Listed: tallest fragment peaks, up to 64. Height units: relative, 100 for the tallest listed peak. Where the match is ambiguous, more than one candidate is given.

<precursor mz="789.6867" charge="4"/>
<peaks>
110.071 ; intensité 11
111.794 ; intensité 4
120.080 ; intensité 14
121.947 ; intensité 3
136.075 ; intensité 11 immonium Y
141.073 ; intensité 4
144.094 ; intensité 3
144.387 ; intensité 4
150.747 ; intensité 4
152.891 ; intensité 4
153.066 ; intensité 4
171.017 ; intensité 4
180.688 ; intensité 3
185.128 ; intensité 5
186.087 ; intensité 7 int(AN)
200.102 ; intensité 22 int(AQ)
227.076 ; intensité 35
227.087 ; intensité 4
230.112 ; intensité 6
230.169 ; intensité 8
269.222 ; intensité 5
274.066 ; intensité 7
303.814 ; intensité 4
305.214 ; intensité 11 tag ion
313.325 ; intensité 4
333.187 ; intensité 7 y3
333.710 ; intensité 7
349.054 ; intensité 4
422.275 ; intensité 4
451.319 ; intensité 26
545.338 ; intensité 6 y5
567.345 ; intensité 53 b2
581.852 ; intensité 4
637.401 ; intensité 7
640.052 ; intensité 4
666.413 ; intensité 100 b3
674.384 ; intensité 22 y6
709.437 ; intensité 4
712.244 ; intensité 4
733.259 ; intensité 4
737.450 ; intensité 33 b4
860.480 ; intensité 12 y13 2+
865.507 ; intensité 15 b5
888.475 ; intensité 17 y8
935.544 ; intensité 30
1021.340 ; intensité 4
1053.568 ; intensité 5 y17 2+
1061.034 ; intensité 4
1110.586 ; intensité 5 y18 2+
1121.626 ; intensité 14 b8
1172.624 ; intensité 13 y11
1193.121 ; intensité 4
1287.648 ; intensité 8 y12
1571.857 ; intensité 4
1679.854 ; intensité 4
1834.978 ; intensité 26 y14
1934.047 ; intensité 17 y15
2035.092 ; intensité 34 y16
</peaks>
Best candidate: (+304.21)-YVVAQANATVDK(+304.21)DGNLVDELVSAR (secure)
Molecular formula: C125[13C]14H229N33[15N]4O45; Theoretical neutral mass: 3154.7119 Da; Mass error: +1.8 ppm; Measured neutral mass: 3154.718 Da; Order not shown by the fragments: Y1-V2, G14-L16, V17-D18, L20-V21, S22-R24

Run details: The protease used was trypsin. MS/MS acquired on Orbitrap Exploris 480. Processing: isotope clusters collapsed and converted to charge 1; other peaks left as measured.